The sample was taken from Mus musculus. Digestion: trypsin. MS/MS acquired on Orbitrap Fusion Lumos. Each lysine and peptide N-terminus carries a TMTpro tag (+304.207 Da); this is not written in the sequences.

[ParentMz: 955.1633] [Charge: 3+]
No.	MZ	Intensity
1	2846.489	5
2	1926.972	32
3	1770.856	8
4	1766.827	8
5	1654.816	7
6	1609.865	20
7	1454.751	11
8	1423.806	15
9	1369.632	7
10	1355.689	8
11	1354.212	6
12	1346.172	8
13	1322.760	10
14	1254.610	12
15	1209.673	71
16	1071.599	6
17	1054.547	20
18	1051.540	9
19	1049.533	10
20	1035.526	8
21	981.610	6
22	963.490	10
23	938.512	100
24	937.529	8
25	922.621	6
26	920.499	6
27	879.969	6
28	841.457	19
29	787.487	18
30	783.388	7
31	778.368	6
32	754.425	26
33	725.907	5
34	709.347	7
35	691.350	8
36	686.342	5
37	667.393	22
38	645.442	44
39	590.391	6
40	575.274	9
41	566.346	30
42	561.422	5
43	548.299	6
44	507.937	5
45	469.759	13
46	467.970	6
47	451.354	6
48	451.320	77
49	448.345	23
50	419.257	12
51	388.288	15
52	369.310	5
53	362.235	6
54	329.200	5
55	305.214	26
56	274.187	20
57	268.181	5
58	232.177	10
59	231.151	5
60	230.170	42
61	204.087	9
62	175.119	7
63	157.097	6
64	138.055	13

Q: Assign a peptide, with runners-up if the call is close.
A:
1. NEKNDITADSNDPSSTDK [0.99]

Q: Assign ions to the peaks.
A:
whole tag: 305.214
b1: 419.257
y1: 451.320
y6^2: 469.759
b2: 548.299
y2: 566.346
y3: 667.393
y4: 754.425
y5: 841.457
y6-18: 920.499
y6: 938.512
b12^2: 963.490
y7-18: 1035.526
b5: 1209.673
y9: 1254.610
b6: 1322.760
y10: 1369.632
b7: 1423.806
b9: 1609.865
y13: 1654.816

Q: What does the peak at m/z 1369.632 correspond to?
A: That's y10 at m/z 1369.632, in other words the last 10 residues (DSNDPSSTDK), charge 1+.